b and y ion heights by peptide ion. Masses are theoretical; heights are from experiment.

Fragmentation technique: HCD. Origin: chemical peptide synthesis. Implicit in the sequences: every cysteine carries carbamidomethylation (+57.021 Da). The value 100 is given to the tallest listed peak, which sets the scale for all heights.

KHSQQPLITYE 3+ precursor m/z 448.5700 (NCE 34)
148.06 100 y1
266.16 4 b2
305.16 2 b5++
311.12 14 y2
353.19 1 b3
353.69 16 b6++
410.23 28 b7++
466.77 6 b8++
517.29 5 b9++
609.31 9 b5
706.36 1 b6
819.45 9 b7
932.53 3 b8
1033.58 2 b9

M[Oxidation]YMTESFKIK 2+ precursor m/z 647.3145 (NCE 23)
147.11 23 y1
260.20 18 y2
311.11 53 b2
388.29 7 y3
442.15 56 b3
492.27 6 y8++
543.19 7 b4
622.39 25 y5
672.24 6 b5
751.43 25 y6
852.48 100 y7
983.52 97 y8
1034.43 10 b8
1146.59 14 y9
1147.52 29 b9

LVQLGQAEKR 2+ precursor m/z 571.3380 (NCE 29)
175.12 32 y1
213.16 24 b2
303.21 15 y2
341.22 73 b3
465.26 83 y8++
503.29 7 y4
514.80 32 y9++
631.35 7 y5
688.37 100 y6
801.46 70 y7
929.52 63 y8

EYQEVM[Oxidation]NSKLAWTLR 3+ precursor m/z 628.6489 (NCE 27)
175.12 4 y1
288.17 1 y4++
288.20 2 y2
293.11 5 b2
323.69 1 y5++
389.25 7 y3
421.17 3 b3
444.28 2 y7++
487.79 3 y8++
544.81 14 y9++
575.33 22 y4
618.33 68 y10++
646.37 19 y5
667.87 65 y11++
732.39 100 y12++
759.45 15 y6
796.42 59 y13++
877.95 4 y14++
887.55 4 y7
974.58 3 y8
1088.62 3 y9

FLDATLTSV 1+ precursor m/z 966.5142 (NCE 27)
205.12 6 y2
261.16 19 b2
306.17 17 y3
376.19 45 b3
419.25 11 y4
447.22 28 b4
548.27 100 b5
591.33 5 y6
661.36 73 b6
706.36 4 y7
762.40 58 b7
849.44 22 b8

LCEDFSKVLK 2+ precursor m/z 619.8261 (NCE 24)
147.11 33 y1
260.20 15 y2
274.12 47 b2
359.27 6 y3
403.16 10 b3
487.36 3 y4
518.19 7 b4
563.28 100 y9++
574.39 9 y5
665.26 5 b5
721.46 17 y6
752.29 3 b6
836.49 27 y7
880.39 3 b7
965.53 87 y8
979.46 18 b8
1092.54 28 b9
1125.56 14 y9

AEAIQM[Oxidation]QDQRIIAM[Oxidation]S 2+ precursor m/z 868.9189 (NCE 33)
201.09 65 b2
253.09 34 y2
272.12 100 b3
324.12 24 y3
385.21 13 b4
437.21 4 y4
513.27 4 b5
550.29 1 y5
594.28 19 b10++
650.82 3 b11++
660.30 2 b6
676.82 1 y11++
706.39 7 y6
707.36 2 b12++
788.36 2 b7
816.40 4 b14++
834.45 15 y7
903.39 1 b8
949.48 10 y8
1077.54 10 y9
1187.55 6 b10
1300.63 5 b11
1352.63 8 y11
1413.72 9 b12
1465.71 1 y12
1484.75 4 b13

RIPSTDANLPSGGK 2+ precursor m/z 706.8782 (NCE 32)
147.11 10 y1
204.13 12 y2
261.16 22 y3
270.19 12 b2
348.19 9 y4
371.20 2 b7++
428.22 5 b8++
445.24 100 y5
454.28 2 b4
484.76 6 b9++
555.32 2 b5
558.32 8 y6
572.29 2 y12++
670.35 26 b6
672.37 3 y7
741.39 8 b7
743.40 12 y8
855.43 34 b8
858.43 1 y9
959.48 1 y10
968.52 61 b9
1046.51 1 y11
1065.57 1 b10
1143.56 8 y12
1152.60 7 b11
1209.62 6 b12
1256.65 2 y13
1266.64 8 b13

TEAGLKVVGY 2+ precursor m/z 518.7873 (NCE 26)
182.08 24 y1
231.10 75 b2
239.10 32 y2
302.13 12 b3
338.17 5 y3
350.21 1 b7++
359.16 3 b4
403.74 2 y8++
437.24 1 y4
468.26 1 y9++
472.24 4 b5
565.33 10 y5
600.34 2 b6
678.42 5 y6
699.40 12 b7
735.44 26 y7
798.47 28 b8
806.48 100 y8
855.49 12 b9
935.52 3 y9

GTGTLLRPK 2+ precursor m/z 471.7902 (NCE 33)
147.11 47 y1
159.08 47 b2
216.10 3 b3
244.17 100 y2
313.72 11 y5++
317.15 8 b4
364.24 4 y6++
392.76 12 y7++
400.27 21 y3
443.28 8 y8++
513.35 78 y4
626.43 57 y5
727.48 19 y6
784.50 82 y7